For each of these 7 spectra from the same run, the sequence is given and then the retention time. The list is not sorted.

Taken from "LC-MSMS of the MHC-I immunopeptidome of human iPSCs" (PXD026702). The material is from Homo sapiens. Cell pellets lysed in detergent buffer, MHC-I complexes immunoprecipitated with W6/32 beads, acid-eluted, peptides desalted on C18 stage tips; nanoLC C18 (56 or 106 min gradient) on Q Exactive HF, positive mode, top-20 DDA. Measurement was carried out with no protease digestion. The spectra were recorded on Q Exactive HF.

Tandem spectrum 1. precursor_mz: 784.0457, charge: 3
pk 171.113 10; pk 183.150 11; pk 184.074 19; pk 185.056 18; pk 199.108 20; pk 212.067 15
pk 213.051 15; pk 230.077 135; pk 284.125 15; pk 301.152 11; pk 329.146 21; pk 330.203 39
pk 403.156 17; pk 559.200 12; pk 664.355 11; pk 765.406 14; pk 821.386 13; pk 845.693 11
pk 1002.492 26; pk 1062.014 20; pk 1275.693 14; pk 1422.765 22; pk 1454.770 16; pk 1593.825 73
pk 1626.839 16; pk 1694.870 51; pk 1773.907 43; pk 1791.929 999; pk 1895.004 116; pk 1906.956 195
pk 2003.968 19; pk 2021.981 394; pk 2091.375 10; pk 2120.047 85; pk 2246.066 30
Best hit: DNVDDPTGNFRSGPLTGWRVF
Posterior probability: 99%
Annotation: 171.113 = PT-CO internal | 199.108 = PT internal | 212.067 = b2-H2O | 213.051 = b2-NH3 | 230.077 = b2 | 301.152 = a3 | 329.146 = b3 | 559.200 = b5 | 664.355 = y5 | 765.406 = y6 | 1002.492 = y18-H2O++ | 1275.693 = y11 | 1422.765 = y12 | 1593.825 = y14 | 1694.870 = y15 | 1773.907 = y16-H2O | 1791.929 = y16 | 1906.956 = y17 | 2003.968 = y18-H2O | 2021.981 = y18
tR = 84.6 min

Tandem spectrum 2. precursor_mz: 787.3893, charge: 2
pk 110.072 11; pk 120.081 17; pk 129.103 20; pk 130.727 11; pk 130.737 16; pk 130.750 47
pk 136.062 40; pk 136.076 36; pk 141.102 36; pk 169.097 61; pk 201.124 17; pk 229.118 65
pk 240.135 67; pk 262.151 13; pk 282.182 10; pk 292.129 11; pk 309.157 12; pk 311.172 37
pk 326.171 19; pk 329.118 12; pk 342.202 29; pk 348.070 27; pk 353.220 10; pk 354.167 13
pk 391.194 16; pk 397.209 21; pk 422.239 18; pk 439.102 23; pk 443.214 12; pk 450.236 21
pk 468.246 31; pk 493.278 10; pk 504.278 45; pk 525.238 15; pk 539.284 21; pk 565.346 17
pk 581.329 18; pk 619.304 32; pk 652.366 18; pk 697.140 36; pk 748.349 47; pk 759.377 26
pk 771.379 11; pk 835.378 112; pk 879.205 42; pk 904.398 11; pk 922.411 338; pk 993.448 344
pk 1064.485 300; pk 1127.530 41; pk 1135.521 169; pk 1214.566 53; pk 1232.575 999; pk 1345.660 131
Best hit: LDLPAAASSEDIERS
Posterior probability: 99%
Annotation: 141.102 = PA-CO internal | 169.097 = PA internal | 201.124 = a2 | 229.118 = b2 | 240.135 = PAA internal | 262.151 = y2 | 282.182 = LPA internal | 311.172 = PAAA internal | 326.171 = DLP internal | 342.202 = b3 | 353.220 = LPAA internal | 391.194 = y3 | 397.209 = DLPA internal | 504.278 = y4 | 581.329 = b6 | 619.304 = y5 | 652.366 = b7 | 748.349 = y6 | 835.378 = y7 | 904.398 = y8-H2O | 922.411 = y8 | 993.448 = y9 | 1064.485 = y10 | 1135.521 = y11 | 1214.566 = y12-H2O | 1232.575 = y12 | 1345.660 = y13
tR = 55.8 min

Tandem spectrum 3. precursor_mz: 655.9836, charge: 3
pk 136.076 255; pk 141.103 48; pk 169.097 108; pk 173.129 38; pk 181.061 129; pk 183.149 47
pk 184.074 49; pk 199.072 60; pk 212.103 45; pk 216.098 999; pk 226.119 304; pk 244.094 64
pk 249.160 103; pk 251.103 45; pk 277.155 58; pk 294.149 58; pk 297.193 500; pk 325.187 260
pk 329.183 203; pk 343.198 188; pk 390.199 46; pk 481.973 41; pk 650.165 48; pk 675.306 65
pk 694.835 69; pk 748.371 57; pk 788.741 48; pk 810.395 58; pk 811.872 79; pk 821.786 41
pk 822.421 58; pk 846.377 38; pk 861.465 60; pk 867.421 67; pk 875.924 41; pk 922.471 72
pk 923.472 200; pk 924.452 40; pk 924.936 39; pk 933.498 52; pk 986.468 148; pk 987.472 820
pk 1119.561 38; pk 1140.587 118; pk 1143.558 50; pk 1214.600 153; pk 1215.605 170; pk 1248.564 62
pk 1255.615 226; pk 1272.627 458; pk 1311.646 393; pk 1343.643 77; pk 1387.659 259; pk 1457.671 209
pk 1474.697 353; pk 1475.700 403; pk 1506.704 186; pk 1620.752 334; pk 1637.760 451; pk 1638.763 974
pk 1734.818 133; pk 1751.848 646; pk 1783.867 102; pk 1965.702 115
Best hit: SQIYSDGPGEALRAMKEN
Posterior probability: 99%
Annotation: 136.076 = immonium Y | 199.072 = b2-NH3 | 212.103 = GPG internal | 216.098 = b2 | 244.094 = y2-H2O | 329.183 = b3 | 390.199 = y3 | 748.371 = y6 | 861.465 = y7 | 867.421 = y16-NH3++ | 875.924 = y16++ | 1215.605 = y11 | 1255.615 = y12-NH3 | 1272.627 = y12 | 1387.659 = y13 | 1457.671 = y14-NH3 | 1474.697 = y14 | 1475.700 = y14 iso1 | 1637.760 = y15
tR = 57.7 min

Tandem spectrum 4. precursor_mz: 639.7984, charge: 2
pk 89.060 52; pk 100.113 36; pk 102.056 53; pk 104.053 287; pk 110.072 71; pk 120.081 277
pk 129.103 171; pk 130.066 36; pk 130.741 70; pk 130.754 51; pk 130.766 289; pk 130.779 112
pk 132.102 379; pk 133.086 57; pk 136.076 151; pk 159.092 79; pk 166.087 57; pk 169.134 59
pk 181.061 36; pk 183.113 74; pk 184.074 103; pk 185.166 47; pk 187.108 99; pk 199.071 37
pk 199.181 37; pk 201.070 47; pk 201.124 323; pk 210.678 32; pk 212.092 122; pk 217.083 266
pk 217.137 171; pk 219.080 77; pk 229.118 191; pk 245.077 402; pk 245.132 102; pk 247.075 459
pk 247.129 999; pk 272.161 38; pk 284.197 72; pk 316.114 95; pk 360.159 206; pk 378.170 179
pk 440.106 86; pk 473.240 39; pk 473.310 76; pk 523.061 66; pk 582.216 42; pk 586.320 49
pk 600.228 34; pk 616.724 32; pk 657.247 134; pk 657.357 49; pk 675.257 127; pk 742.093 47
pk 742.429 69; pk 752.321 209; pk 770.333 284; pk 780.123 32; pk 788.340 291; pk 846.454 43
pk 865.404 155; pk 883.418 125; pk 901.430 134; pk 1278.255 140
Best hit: DEAGGSTGLLMDL
Posterior probability: 99%
Annotation: 102.056 = immonium E | 104.053 = immonium M | 132.102 = y1 | 217.083 = a2 | 217.137 = LM-CO internal | 219.080 = MD-CO internal | 229.118 = y2-H2O | 245.077 = b2 | 245.132 = LM internal | 247.075 = MD internal | 247.129 = y2 | 272.161 = TGL internal | 284.197 = GLL internal | 316.114 = b3 | 360.159 = y3-H2O | 378.170 = y3 | 473.240 = y4-H2O | 600.228 = b7-H2O | 657.247 = b8-H2O | 675.257 = b8 | 770.333 = b9-H2O | 788.340 = b9 | 883.418 = b10-H2O | 901.430 = b10
tR = 85.7 min

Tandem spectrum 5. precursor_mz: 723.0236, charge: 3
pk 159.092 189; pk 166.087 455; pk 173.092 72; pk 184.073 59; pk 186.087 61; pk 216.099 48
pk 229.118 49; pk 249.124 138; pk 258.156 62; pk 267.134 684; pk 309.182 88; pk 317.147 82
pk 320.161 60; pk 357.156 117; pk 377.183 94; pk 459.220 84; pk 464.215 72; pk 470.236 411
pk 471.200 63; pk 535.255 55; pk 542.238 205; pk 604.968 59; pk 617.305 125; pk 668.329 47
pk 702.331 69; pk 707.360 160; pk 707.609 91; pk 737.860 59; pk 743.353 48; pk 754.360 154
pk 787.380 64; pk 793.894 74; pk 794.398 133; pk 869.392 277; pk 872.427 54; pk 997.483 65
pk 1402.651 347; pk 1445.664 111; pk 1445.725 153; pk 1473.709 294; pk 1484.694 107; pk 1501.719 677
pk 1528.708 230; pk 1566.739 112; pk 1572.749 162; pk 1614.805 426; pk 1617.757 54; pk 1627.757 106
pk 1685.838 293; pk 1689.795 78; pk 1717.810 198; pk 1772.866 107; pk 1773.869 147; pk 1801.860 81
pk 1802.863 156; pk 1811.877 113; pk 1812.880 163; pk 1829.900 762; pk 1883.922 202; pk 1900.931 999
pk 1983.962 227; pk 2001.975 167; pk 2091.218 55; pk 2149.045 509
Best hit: RTPDFHDKYGNAVLASGATF
Posterior probability: 99%
Annotation: 166.087 = y1 | 173.092 = AT internal | 186.087 = NA internal | 216.099 = ASG internal | 249.124 = y2-H2O | 258.156 = b2 | 267.134 = y2 | 317.147 = SGAT internal | 320.161 = y3-H2O | 377.183 = y4-H2O | 464.215 = y5-H2O | 470.236 = b4 | 535.255 = y6-H2O | 617.305 = b5 | 707.360 = y14++ | 754.360 = b6 | 869.392 = b7 | 997.483 = b8 | 1402.651 = b12 | 1484.694 = b13-NH3 | 1501.719 = b13 | 1614.805 = b14 | 1685.838 = b15 | 1772.866 = b16 | 1773.869 = b16 iso1 | 1811.877 = b17-H2O | 1812.880 = b17-H2O iso1 | 1829.900 = b17 | 1900.931 = b18 | 1983.962 = b19-H2O | 2001.975 = b19
tR = 61.2 min

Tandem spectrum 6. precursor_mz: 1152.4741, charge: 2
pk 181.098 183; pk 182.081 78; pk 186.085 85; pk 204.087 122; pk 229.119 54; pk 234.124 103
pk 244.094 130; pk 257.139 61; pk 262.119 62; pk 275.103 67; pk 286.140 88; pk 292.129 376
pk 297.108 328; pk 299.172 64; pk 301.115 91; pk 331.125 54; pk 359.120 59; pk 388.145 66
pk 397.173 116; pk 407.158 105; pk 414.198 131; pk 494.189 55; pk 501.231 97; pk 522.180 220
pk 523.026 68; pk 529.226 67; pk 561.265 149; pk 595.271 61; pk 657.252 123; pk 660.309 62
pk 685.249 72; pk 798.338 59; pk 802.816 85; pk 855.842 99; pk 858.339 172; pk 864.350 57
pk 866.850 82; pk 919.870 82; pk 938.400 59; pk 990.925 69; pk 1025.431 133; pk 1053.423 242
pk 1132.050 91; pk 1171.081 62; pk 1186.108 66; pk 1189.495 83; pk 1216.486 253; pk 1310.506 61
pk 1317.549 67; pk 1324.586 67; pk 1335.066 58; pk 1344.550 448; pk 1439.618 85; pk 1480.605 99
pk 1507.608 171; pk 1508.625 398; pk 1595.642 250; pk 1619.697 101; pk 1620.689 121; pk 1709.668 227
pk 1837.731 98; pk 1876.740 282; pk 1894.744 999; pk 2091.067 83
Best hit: YQDDYPRDYQYSDQGIDY
Posterior probability: 99%
Annotation: 182.081 = y1 | 186.085 = QG internal | 229.119 = ID internal | 244.094 = QD internal | 275.103 = b2-NH3 | 286.140 = GID internal | 292.129 = b2 | 297.108 = y2 | 299.172 = QGI internal | 301.115 = DQG internal | 331.125 = SDQ internal | 359.120 = QDD internal | 388.145 = SDQG internal | 407.158 = b3 | 414.198 = DQGI internal | 494.189 = a4 | 522.180 = b4 | 595.271 = y5 | 657.252 = a5 | 660.309 = PRDYQ internal | 685.249 = b5 | 938.400 = b7 | 1025.431 = a8 | 1053.423 = b8 | 1216.486 = b9 | 1344.550 = b10 | 1507.608 = b11 | 1619.697 = y13 | 1620.689 = y13 iso1 | 1709.668 = b13 | 1837.731 = b14 | 1876.740 = b15-H2O | 1894.744 = b15
tR = 56.5 min

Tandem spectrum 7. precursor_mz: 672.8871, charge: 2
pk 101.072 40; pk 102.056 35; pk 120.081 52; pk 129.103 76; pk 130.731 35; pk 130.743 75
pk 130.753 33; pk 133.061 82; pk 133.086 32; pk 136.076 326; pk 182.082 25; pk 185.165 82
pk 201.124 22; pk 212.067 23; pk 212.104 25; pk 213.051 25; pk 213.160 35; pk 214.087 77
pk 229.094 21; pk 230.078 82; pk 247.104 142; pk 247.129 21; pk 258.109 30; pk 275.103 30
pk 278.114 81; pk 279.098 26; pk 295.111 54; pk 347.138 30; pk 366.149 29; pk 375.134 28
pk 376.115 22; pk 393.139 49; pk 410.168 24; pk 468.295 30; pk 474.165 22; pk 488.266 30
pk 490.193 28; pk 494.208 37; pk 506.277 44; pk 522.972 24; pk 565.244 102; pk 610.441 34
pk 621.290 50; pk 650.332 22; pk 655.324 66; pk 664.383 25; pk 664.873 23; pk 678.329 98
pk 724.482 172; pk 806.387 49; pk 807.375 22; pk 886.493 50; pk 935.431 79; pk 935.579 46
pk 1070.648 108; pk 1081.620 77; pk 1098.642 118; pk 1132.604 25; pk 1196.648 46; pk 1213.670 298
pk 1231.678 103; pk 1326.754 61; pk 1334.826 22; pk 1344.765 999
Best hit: VILRKNPNYDL
Posterior probability: 99%
Annotation: 136.076 = immonium Y | 185.165 = a2 | 213.160 = b2 | 247.129 = y2 | 393.139 = NYD internal | 468.295 = b8++ | 490.193 = PNYD internal | 610.441 = b5 | 621.290 = y5 | 724.482 = b6 | 935.579 = b8 | 1070.648 = a9 | 1081.620 = b9-NH3 | 1098.642 = b9 | 1132.604 = y9 | 1196.648 = b10-NH3 | 1213.670 = b10 | 1344.765 = precursor
tR = 48.7 min